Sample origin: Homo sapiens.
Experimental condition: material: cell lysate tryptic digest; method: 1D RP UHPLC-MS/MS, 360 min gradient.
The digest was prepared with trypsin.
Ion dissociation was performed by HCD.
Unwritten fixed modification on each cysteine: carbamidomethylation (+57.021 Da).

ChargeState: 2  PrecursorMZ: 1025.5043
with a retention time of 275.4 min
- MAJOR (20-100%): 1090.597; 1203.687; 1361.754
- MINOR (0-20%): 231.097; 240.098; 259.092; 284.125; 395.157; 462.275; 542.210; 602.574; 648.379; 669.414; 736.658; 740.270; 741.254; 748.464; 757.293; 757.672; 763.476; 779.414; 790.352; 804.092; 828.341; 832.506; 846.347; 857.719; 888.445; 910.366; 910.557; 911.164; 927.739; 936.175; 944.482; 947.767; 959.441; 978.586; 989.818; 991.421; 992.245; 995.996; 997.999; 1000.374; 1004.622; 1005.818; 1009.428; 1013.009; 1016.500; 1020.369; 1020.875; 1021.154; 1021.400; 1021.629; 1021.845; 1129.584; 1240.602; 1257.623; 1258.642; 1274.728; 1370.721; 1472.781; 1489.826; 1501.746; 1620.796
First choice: EATEEQSALPTLMSVMLAK selected as M+1 (0.90)
Mods: none | Monoisotopic mass: 2048.0170 Da | Share of listed intensity explained: 43% | Bond coverage: 8 of 18 | Order not shown by the fragments: E1-E5, P10-L12, S14-V15, M16-K19
Peak identities: 1090.597 = y10, 1361.754 = y13, 1203.687 = y11, 1274.728 = y12, 1016.500 = prec-NH3++, 846.347 = b8, 959.441 = b9, 1489.826 = y14, 462.275 = y4, 284.125 = b3-H2O, 231.097 = internal-TE, 779.414 = y7, 1472.781 = y14-NH3, 757.293 = b7-H2O, 542.210 = b5-H2O, 828.341 = b8-H2O, 259.092 = internal-EE, 648.379 = y6